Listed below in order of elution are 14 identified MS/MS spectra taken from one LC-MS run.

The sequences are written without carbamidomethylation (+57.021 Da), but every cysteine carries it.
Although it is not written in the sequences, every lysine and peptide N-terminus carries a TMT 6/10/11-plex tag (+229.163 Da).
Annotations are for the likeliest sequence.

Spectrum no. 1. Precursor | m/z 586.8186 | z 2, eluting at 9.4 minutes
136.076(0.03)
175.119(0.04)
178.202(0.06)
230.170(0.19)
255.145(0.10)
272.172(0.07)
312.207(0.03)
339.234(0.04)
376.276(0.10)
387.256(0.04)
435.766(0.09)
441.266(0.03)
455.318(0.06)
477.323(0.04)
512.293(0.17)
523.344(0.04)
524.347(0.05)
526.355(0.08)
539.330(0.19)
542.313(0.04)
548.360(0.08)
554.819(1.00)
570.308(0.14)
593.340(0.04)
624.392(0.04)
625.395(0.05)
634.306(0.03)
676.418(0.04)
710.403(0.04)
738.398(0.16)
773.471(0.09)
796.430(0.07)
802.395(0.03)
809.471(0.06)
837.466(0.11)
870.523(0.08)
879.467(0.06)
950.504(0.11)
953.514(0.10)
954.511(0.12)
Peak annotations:
175.119 → y1 +R
272.172 → y2 +P
539.330 → y5 +PAV
796.430 → y7 +QE
634.306 → b3 +M[Oxidation]QE
802.395 → b5 +PA
255.145 → y2-NH3
441.266 → b2-CH4SO
570.308 → b3-CH4SO
738.398 → b5-CH4SO
837.466 → b6-CH4SO
554.819 → precursor-CH4SO^2+
230.170 → intact tag
Interpretation: M[Oxidation]QEPAVPR [90%]
Modifications: oxidation on M1

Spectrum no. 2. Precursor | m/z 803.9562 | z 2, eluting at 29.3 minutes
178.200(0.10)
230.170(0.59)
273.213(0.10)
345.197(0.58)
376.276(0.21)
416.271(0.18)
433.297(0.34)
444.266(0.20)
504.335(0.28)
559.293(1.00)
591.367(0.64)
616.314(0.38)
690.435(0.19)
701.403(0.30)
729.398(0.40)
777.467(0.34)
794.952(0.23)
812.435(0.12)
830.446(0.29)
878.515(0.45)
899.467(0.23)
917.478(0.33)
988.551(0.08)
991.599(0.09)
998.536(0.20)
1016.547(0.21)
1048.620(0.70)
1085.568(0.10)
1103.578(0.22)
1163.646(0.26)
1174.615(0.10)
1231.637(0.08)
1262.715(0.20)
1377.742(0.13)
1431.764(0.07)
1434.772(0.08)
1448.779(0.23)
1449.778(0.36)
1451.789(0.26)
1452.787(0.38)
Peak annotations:
376.276 → y1 +K
433.297 → y2 +G
504.335 → y3 +A
591.367 → y4 +S
690.435 → y5 +V
777.467 → y6 +S
878.515 → y7 +T
991.599 → y8 +L
1048.620 → y9 +G
1163.646 → y10 +D
1262.715 → y11 +V
345.197 → b1 +D
444.266 → b2 +V
559.293 → b3 +D
616.314 → b4 +G
729.398 → b5 +L
830.446 → b6 +T
917.478 → b7 +S
1016.547 → b8 +V
1103.578 → b9 +S
1174.615 → b10 +A
1231.637 → b11 +G
812.435 → b6-H2O
899.467 → b7-H2O
998.536 → b8-H2O
1085.568 → b9-H2O
416.271 → a2
701.403 → a5
988.551 → a8
794.952 → precursor-H2O^2+
230.170 → intact tag
Interpretation: DVDGLTSVSAGK [99%]
Modifications: only the fixed ones

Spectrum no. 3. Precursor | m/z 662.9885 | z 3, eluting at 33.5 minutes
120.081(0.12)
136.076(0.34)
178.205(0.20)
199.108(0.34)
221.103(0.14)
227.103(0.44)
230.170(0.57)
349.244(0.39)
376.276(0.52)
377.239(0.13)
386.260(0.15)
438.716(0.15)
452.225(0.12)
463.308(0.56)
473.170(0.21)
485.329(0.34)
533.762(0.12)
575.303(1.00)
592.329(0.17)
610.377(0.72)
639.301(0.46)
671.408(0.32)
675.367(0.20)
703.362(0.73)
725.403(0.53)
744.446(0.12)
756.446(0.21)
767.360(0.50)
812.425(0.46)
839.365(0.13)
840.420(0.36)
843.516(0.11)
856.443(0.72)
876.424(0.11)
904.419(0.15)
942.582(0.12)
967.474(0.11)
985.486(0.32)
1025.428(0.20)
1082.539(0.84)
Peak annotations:
452.225 → y3 +YNR
839.365 → y7
1025.428 → y9 +GE
386.260 → b2 +GV
485.329 → b3 +V
671.408 → b4 +W
136.076 → imm(Y)
230.170 → intact tag
Interpretation: GVVWYQGESNADYNR [90%]
Modifications: only the fixed ones
Another precursor seems to contribute: FM[Oxidation]DQHPEMDFSK [z=3] - y1 376.276, y2 463.308, y3 610.377, b3 639.301, y4 725.403, b4 767.360, y5 856.443, b5 904.419, y6 985.486, y7 1082.539

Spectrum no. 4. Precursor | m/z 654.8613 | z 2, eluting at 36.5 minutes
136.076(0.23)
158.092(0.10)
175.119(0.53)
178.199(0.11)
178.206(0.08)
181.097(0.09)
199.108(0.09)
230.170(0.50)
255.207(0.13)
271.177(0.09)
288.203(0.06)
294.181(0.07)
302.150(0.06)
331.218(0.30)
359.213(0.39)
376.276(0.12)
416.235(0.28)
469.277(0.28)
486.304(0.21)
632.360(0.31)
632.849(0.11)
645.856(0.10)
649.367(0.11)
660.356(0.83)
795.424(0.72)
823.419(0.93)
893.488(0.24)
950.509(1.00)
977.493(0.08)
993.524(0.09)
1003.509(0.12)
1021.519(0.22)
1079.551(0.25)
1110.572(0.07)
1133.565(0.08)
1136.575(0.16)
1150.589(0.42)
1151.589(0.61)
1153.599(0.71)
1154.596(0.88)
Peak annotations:
175.119 → y1 +R
288.203 → y2 +L
486.304 → y4 +PT
649.367 → y5 +Y
893.488 → y7 +PF
950.509 → y8 +G
359.213 → b1 +E
416.235 → b2 +G
660.356 → b4 +PF
823.419 → b5 +Y
1021.519 → b7 +PT
158.092 → y1-NH3
271.177 → y2-NH3
469.277 → y4-NH3
1003.509 → b7-H2O
331.218 → a1
632.360 → a4
795.424 → a5
993.524 → a7
645.856 → precursor-H2O^2+
181.097 → int PT-H2O
199.108 → int PT
302.150 → int GPF
136.076 → imm(Y)
230.170 → intact tag
Interpretation: EGPFYPTLR [99%]
Modifications: only the fixed ones

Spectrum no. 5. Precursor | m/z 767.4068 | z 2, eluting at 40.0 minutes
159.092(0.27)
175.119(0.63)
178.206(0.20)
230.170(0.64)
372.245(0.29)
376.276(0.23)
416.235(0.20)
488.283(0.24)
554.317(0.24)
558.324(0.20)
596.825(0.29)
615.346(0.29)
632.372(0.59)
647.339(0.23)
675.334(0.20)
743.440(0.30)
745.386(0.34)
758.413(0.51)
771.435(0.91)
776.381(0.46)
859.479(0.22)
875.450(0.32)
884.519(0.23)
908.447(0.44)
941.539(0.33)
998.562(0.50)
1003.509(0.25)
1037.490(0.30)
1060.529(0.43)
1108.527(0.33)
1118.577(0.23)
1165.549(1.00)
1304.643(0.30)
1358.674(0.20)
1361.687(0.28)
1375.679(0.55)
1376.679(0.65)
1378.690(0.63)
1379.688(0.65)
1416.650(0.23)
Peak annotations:
175.119 → y1 +R
859.479 → y7
1118.577 → y9 +CV
416.235 → b2 +GE
675.334 → b4 +CV
776.381 → b5 +T
875.450 → b6 +V
1003.509 → b7 +Q
1060.529 → b8 +G
647.339 → a4
159.092 → imm(W)
230.170 → intact tag
Interpretation: GECVTVQGWIR [99%]
Modifications: only the fixed ones

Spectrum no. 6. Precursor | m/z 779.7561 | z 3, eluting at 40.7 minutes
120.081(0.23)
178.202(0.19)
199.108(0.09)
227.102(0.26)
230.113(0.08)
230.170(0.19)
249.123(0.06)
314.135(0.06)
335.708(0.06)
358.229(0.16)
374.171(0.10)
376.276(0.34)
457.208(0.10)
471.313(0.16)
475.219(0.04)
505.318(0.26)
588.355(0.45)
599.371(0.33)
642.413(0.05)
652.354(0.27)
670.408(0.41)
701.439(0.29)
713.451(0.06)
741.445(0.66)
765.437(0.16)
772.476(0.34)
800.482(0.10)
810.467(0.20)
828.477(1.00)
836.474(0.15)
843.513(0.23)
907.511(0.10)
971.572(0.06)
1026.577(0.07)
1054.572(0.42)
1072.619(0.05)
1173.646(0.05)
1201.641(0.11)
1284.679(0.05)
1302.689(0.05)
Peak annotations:
376.276 → y1 +K
505.318 → y2 +E
652.354 → y3 +M[Oxidation]
765.437 → y4 +I
836.474 → y5 +A
907.511 → y6 +A
358.229 → b1 +Q
471.313 → b2 +L
599.371 → b3 +Q
670.408 → b4 +A
741.445 → b5 +A
828.477 → b6 +S
1054.572 → b8 +PE
1201.641 → b9 +F
1302.689 → b10 +T
588.355 → y3-CH4SO
701.439 → y4-CH4SO
772.476 → y5-CH4SO
843.513 → y6-CH4SO
971.572 → y7-CH4SO
1072.619 → y8-CH4SO
810.467 → b6-H2O
1284.679 → b10-H2O
642.413 → a4
713.451 → a5
800.482 → a6
1026.577 → a8
1173.646 → a9
199.108 → int PE-CO
227.102 → int PE
230.113 → int TQ
249.123 → int FT
314.135 → int SPE
374.171 → int PEF
475.219 → int PEFT
120.081 → imm(F)
230.170 → intact tag
Interpretation: QLQAASPEFTQAAIM[Oxidation]EK [99%]
Modifications: oxidation on M15

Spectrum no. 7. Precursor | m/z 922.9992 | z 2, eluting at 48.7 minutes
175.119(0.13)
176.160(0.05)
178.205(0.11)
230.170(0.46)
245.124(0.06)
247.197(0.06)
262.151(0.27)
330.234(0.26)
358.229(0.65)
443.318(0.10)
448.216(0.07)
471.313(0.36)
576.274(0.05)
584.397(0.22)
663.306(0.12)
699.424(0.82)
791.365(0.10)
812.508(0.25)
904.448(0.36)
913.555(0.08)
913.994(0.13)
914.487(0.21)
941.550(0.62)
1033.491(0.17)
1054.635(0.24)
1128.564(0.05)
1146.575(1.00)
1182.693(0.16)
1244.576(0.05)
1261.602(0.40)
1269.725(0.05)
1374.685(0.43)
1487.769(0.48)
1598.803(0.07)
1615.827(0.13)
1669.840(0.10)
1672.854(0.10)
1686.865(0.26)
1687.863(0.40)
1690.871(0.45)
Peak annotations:
175.119 → y1 +R
262.151 → y2 +S
448.216 → y4 +GE
576.274 → y5 +Q
663.306 → y6 +S
791.365 → y7 +Q
904.448 → y8 +L
1033.491 → y9 +E
1146.575 → y10 +L
1261.602 → y11 +D
1374.685 → y12 +L
1487.769 → y13 +L
358.229 → b1 +Q
471.313 → b2 +L
584.397 → b3 +L
699.424 → b4 +D
812.508 → b5 +L
941.550 → b6 +E
1054.635 → b7 +L
1182.693 → b8 +Q
1269.725 → b9 +S
245.124 → y2-NH3
1128.564 → y10-H2O
1244.576 → y11-NH3
330.234 → a1
443.318 → a2
913.555 → a6
913.994 → precursor-H2O^2+
914.487 → precursor-NH3^2+
230.170 → intact tag
Interpretation: QLLDLELQSQGESR [99%]
Modifications: only the fixed ones

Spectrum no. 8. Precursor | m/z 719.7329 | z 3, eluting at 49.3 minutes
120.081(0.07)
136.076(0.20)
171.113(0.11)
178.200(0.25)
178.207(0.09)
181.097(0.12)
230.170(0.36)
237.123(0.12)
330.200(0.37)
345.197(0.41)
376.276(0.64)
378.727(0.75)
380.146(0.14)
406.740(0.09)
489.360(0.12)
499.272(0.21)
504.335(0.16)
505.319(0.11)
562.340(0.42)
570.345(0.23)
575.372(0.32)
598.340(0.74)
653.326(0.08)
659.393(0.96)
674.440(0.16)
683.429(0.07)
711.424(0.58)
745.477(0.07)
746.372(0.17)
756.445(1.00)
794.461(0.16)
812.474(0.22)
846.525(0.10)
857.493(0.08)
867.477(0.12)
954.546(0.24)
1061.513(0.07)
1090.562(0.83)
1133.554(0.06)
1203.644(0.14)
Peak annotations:
376.276 → y1 +K
505.319 → y2 +E
562.340 → y3 +G
659.393 → y4 +P
330.200 → y4^2+
756.445 → y5 +P
378.727 → y5^2+
857.493 → y6 +T
954.546 → y7 +P
345.197 → b1 +D
499.272 → b3 +PG
598.340 → b4 +V
711.424 → b5 +I
812.474 → b6 +T
1090.562 → b8 +YD
1203.644 → b9 +L
794.461 → b6-H2O
570.345 → a4
683.429 → a5
380.146 → int TYD
136.076 → imm(Y)
230.170 → intact tag
Interpretation: DPGVITYDLPTPPGEK [99%]
Modifications: only the fixed ones

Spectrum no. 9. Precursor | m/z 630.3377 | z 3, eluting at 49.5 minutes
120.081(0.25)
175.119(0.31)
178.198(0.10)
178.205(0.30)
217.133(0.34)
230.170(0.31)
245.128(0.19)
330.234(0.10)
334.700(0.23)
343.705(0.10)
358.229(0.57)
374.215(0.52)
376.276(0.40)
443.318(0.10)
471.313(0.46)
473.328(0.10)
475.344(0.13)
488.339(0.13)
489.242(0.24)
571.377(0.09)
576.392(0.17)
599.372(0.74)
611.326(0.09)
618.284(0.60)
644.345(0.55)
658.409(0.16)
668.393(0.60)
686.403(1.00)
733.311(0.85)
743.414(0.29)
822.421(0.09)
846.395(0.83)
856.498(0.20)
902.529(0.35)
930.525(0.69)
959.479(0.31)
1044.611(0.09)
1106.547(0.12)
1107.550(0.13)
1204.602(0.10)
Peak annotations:
175.119 → y1 +R
374.215 → y3 +QA
489.242 → y4 +D
618.284 → y5 +E
733.311 → y6 +D
846.395 → y7 +L
959.479 → y8 +I
1106.547 → y9 +F
358.229 → b1 +Q
471.313 → b2 +L
599.372 → b3 +Q
686.403 → b4 +S
930.525 → b6 +PF
668.393 → b4-H2O
330.234 → a1
443.318 → a2
571.377 → a3
658.409 → a4
902.529 → a6
217.133 → int PF-CO
245.128 → int PF
120.081 → imm(F)
230.170 → intact tag
1107.550 → y9 isotope
Interpretation: QLQSPFILDEDQAR [99%]
Modifications: only the fixed ones

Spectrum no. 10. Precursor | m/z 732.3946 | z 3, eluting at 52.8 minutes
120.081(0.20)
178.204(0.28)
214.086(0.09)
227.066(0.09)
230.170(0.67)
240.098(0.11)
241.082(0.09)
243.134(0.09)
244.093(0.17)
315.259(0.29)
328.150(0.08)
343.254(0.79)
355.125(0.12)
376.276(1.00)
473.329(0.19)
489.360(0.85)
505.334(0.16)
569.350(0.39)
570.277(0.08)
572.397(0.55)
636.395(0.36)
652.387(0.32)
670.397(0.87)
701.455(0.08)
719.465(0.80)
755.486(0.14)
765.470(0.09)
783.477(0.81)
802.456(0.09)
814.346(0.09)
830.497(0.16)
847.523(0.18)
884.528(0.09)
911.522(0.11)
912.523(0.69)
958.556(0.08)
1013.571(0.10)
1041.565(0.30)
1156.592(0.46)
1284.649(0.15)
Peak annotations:
376.276 → y1 +K
489.360 → y2 +L
636.395 → y3 +M[Oxidation]
911.522 → y5 +QF
343.254 → b1 +I
569.350 → b3 +PE
670.397 → b4 +T
783.477 → b5 +L
912.523 → b6 +E
1041.565 → b7 +E
1156.592 → b8 +D
1284.649 → b9 +Q
572.397 → y3-CH4SO
719.465 → y4-CH4SO
847.523 → y5-CH4SO
652.387 → b4-H2O
765.470 → b5-H2O
315.259 → a1
755.486 → a5
884.528 → a6
1013.571 → a7
243.134 → int LE
244.093 → int DQ
328.150 → int PET
570.277 → int PETLE
120.081 → imm(F)
230.170 → intact tag
Interpretation: IPETLEEDQQFM[Oxidation]LK [99%]
Modifications: oxidation on M12

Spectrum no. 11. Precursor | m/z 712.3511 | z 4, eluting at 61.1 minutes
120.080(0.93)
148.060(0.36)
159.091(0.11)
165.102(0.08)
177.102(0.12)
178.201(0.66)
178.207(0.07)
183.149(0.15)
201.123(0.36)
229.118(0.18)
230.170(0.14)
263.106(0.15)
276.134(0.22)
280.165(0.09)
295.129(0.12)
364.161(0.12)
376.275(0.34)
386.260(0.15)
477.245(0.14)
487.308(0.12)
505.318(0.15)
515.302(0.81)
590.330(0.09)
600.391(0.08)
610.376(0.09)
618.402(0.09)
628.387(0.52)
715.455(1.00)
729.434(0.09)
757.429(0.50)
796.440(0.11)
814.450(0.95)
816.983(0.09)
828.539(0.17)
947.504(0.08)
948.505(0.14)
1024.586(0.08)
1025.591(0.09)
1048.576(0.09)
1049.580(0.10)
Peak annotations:
148.060 → y1 +E
295.129 → y2 +F
386.260 → b2 +GV
515.302 → b3 +E
628.387 → b4 +I
757.429 → b5 +E
814.450 → b6 +G
1024.586 → b8 +PL
610.376 → b4-H2O
796.440 → b6-H2O
487.308 → a3
600.391 → a4
729.434 → a5
201.123 → int LS
229.118 → int VE
120.080 → imm(F)
159.091 → imm(W)
230.170 → intact tag
1025.591 → b8 isotope
Interpretation: GVEIEGPLSAQTNWDIAHM[Oxidation]ISGFE [90%]
Modifications: oxidation on M19

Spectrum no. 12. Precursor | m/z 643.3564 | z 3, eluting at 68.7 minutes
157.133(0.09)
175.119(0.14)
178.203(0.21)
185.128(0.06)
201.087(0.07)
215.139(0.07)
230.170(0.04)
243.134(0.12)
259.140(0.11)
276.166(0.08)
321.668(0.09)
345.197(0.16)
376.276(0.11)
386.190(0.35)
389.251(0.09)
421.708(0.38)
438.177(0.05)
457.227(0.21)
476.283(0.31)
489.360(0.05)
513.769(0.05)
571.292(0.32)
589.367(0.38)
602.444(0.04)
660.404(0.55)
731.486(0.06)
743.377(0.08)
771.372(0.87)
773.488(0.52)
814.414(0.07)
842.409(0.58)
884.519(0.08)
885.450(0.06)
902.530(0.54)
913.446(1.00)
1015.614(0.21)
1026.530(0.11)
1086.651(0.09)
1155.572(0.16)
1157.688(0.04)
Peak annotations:
175.119 → y1 +R
276.166 → y2 +T
389.251 → y3 +I
476.283 → y4 +S
589.367 → y5 +L
660.404 → y6 +A
773.488 → y7 +L
902.530 → y8 +E
1015.614 → y9 +L
1086.651 → y10 +A
1157.688 → y11 +A
345.197 → b1 +D
571.292 → b3 +PE
771.372 → b5 +AE
842.409 → b6 +A
913.446 → b7 +A
1026.530 → b8 +L
1155.572 → b9 +E
259.140 → y2-NH3
884.519 → y8-H2O
743.377 → a5
814.414 → a6
885.450 → a7
157.133 → int AL-CO
185.128 → int AL
201.087 → int EA
215.139 → int IT
243.134 → int LE
230.170 → intact tag
Interpretation: DPEAEAALELALSITR [99%]
Modifications: only the fixed ones

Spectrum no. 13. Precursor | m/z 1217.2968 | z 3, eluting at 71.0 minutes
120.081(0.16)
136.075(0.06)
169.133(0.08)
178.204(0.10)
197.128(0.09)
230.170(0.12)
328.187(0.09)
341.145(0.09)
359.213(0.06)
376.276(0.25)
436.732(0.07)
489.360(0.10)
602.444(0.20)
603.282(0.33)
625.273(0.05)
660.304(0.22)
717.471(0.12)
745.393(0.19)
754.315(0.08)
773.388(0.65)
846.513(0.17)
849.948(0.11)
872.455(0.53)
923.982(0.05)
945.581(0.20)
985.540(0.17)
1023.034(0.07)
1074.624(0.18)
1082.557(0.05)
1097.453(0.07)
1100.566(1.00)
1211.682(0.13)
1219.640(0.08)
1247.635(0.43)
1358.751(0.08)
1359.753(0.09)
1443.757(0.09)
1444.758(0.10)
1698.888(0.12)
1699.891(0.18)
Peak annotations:
376.276 → y1 +K
489.360 → y2 +I
602.444 → y3 +L
717.471 → y4 +D
846.513 → y5 +E
945.581 → y6 +V
1074.624 → y7 +E
1211.682 → y8 +H
1358.751 → y9 +F
1698.888 → y12 +PQD
849.948 → y12^2+
359.213 → b1 +E
603.282 → b3 +ED
660.304 → b4 +G
773.388 → b5 +I
872.455 → b6 +V
985.540 → b7 +L
1100.566 → b8 +D
1247.635 → b9 +F
1443.757 → b11 +PV
1082.557 → b8-H2O
745.393 → a5
1219.640 → a9
169.133 → int PV-CO
197.128 → int PV
328.187 → int VLD
341.145 → int PQD
625.273 → int PQDFH
754.315 → int PQDFHE
120.081 → imm(F)
136.075 → imm(Y)
230.170 → intact tag
1359.753 → y9 isotope
1444.758 → b11 isotope
1699.891 → y12 isotope
Interpretation: EEDGIVLDFPVYPTFPQDFHEVEDLIK [99%]
Modifications: only the fixed ones

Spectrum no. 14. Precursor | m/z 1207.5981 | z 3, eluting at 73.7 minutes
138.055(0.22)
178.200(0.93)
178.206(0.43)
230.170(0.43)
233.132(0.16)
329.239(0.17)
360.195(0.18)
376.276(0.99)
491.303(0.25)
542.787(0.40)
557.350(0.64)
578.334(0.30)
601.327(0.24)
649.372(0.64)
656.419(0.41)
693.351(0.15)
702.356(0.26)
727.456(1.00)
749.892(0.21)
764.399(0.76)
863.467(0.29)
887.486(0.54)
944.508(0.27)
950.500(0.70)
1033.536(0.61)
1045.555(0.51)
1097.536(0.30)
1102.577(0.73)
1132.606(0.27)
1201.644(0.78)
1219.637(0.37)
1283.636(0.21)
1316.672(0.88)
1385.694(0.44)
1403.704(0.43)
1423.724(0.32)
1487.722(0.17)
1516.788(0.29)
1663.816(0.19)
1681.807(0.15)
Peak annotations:
376.276 → y1 +K
491.303 → y2 +D
578.334 → y3 +S
649.372 → y4 +A
764.399 → y5 +D
863.467 → y6 +V
950.500 → y7 +S
1097.536 → y8 +M[Oxidation]
1283.636 → y10 +SV
1487.722 → y12 +GF
329.239 → b1 +V
557.350 → b3 +LD
656.419 → b4 +V
727.456 → b5 +A
887.486 → b6 +C
944.508 → b7 +G
1045.555 → b8 +T
1102.577 → b9 +G
1201.644 → b10 +V
1316.672 → b11 +D
1403.704 → b12 +S
1516.788 → b13 +I
1663.816 → b14 +M[Oxidation]
1033.536 → y8-CH4SO
1132.606 → y9-CH4SO
1219.637 → y10-CH4SO
1423.724 → y12-CH4SO
1681.807 → y14-CH4SO
1385.694 → b12-H2O
360.195 → int M[Oxidation]LV
230.170 → intact tag
Interpretation: VLDVACGTGVDSIM[Oxidation]LVEEGFSVM[Oxidation]SVDASDK [99%]
Modifications: oxidation on M14 and oxidation on M23

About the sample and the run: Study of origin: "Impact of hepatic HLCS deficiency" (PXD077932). The sample was sourced from Mus musculus. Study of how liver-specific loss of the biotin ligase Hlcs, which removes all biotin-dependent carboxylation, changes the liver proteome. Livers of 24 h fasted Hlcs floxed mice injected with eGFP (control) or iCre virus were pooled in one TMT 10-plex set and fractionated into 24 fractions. Recorded for this sample: run type: fraction series; material: liver; genotype: Hlcs floxed; time: 24 h fasted; tmt mix: eGFP-injected control and iCre-injected Hlcs liver knockout; fraction: 1. Digestion enzyme: trypsin. The measurements used Orbitrap Fusion Lumos as the mass spectrometer and HCD for fragmentation.